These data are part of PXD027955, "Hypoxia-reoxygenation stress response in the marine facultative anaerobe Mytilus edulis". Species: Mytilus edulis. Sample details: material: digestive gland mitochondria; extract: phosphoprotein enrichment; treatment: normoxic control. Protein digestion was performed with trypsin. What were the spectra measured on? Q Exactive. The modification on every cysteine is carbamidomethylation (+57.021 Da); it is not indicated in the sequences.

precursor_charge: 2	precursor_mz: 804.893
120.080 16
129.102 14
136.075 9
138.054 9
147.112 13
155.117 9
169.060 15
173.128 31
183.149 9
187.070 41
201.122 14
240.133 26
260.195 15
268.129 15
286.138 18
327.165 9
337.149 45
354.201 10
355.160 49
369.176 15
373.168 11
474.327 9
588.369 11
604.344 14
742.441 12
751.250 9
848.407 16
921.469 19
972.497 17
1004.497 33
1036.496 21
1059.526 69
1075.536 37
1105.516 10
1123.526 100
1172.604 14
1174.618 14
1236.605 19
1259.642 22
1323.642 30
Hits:
1. EGVSISDDAM(ox)NTLIK	99%
PTMs: oxidation on M10
Theoretical neutral mass: 1607.7713 Da
Observed mass: 1607.771 Da
Order not fixed by the main ion series: E1-G2, D8-M10, T12-L13
Fragment assignments: 147.112 y1 | 260.195 y2 | 474.327 y4 | 588.369 y5 | 921.469 y8 | 1036.496 y9 | 1123.526 y10 | 1236.605 y11 | 1323.642 y12 | 187.070 b2 | 286.138 b3 | 373.168 b4 | 129.102 y1-H2O | 742.441 y7-CH4SO | 972.497 y9-CH4SO | 1059.526 y10-CH4SO | 1105.516 y10-H2O | 1172.604 y11-CH4SO | 1259.642 y12-CH4SO | 169.060 b2-H2O | 268.129 b3-H2O | 355.160 b4-H2O | 173.128 SI-CO internal | 201.122 SI internal